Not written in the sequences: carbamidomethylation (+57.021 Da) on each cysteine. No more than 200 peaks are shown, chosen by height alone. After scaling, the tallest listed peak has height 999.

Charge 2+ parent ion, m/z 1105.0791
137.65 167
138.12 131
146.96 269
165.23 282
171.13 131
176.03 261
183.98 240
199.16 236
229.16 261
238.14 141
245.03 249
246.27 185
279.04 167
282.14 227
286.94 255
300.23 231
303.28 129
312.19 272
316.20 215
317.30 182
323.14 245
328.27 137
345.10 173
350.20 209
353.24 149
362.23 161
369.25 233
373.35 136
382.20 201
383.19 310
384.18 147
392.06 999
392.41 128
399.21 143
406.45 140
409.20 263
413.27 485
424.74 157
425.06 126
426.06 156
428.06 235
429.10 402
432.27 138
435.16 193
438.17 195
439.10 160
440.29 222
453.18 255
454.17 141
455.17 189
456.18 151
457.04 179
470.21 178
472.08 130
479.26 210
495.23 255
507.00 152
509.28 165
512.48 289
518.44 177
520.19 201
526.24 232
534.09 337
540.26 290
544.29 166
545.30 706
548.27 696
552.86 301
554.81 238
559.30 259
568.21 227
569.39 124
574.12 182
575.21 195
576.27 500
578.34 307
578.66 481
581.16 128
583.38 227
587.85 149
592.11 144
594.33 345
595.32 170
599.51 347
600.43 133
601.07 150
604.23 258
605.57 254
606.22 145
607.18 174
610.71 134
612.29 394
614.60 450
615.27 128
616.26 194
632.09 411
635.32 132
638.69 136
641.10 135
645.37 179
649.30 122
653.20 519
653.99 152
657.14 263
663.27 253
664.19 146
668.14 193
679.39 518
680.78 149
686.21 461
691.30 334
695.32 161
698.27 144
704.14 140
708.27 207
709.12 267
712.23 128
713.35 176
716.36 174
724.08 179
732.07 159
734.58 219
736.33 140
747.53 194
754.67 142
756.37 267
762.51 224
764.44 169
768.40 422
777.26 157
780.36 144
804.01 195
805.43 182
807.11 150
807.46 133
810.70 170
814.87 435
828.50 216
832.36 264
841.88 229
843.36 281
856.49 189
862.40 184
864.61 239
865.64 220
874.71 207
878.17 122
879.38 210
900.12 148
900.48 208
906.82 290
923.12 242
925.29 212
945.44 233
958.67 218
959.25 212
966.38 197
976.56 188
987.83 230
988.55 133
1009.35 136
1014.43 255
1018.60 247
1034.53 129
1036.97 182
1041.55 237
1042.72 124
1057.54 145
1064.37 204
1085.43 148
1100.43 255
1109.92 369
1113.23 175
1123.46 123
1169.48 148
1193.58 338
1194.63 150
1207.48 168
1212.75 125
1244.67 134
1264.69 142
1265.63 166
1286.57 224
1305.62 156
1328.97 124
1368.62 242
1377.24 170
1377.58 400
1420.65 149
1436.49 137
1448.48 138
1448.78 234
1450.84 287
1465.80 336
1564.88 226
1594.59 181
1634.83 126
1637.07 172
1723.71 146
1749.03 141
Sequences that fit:
- APFM(ox)IANALAACLAVFTQGVK	high, 90%
Chemical formula: C100H161N25O27S2
Theoretical neutral mass: 2208.1435 Da
Matched intensity: 11%
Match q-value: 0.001
Protein: Cyanophycin synthetase (Tery_1965, Q113V7)
Residues: 690-710
Order not shown by the fragments: A1-F3, M4-I5, A6-N7, A11-V15, F16-Q18, G19-V20
Matched peaks: 548.27: a5, 679.39: y6, 576.27: b5, 413.27: y4-H2O, 1377.58: y13, 1193.58: y11, 146.96: y1, 832.36: b8, 1448.78: y14, 945.44: b9, 316.20: b3, 435.16: a4, 1194.63: y11 isotope, 1264.69: y12, 303.28: y3

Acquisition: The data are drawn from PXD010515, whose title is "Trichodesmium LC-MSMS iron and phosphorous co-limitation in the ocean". Organism(s): Trichodesmium erythraeum IMS101. Sample details: strain: IMS101. Protein cleavage by trypsin. Mass spectrometer used: Orbitrap Fusion. Fragment m/z values are accurate only to about 0.5.